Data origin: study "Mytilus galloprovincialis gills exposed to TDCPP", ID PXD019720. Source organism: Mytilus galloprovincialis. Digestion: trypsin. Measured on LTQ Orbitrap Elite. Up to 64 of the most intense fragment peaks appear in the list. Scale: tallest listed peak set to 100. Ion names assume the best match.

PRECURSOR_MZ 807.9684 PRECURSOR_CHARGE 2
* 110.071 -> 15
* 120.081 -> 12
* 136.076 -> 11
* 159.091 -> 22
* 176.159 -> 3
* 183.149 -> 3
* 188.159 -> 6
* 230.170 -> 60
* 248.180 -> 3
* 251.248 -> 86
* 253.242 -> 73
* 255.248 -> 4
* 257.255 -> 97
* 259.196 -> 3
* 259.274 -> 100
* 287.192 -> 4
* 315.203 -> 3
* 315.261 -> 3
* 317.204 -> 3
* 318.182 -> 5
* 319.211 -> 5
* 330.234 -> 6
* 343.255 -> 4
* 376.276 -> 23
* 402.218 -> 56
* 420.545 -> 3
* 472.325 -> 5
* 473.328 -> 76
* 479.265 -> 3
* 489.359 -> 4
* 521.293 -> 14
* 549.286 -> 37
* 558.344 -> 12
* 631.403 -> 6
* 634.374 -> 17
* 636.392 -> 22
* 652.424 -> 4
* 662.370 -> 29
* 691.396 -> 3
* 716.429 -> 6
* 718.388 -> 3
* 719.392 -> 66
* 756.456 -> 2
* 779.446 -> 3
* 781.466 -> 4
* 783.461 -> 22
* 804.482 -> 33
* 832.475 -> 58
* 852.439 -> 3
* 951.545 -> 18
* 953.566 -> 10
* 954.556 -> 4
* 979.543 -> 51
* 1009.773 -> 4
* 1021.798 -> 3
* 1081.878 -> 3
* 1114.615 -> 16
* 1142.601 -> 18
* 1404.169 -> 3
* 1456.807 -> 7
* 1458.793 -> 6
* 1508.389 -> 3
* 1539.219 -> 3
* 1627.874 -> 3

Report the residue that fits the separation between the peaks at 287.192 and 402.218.
gap=115.026; residue=aspartate (D); residue mass=115.027

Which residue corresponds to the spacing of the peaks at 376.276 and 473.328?
Between the peaks lies a gap of 97.052, matching proline (P), for which the residue mass is 97.053.

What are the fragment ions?
y1 = 376.276; y2 = 473.328; y3 = 636.392; y4 = 783.461; y6 = 953.566; b1 = 287.192; b2 = 402.218; b3 = 549.286; b4 = 662.370; b5 = 719.392; b6 = 832.475; b7 = 979.543; b8 = 1142.601; a1 = 259.196; a3 = 521.293; a4 = 634.374; a5 = 691.396; a6 = 804.482; a7 = 951.545; a8 = 1114.615; int(FIG) = 318.182; Imm-F = 120.081; Imm-Y = 136.076; tag ion = 230.170

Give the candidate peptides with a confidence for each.
[+229.1629]-GDFIGIFYPK[+229.1629]
P(correct): 0.99

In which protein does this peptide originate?
Heparan sulfate proteoglycan 2 (Perlecan) (MGAL_10B082162, A0A8B6H9R0), residues 284 to 293.

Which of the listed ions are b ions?
b1, b2, b3, b4, b5, b6, b7 and b8.

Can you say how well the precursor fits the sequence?
Taking 807.9684 as the calculated m/z, the error equals 0.0 ppm.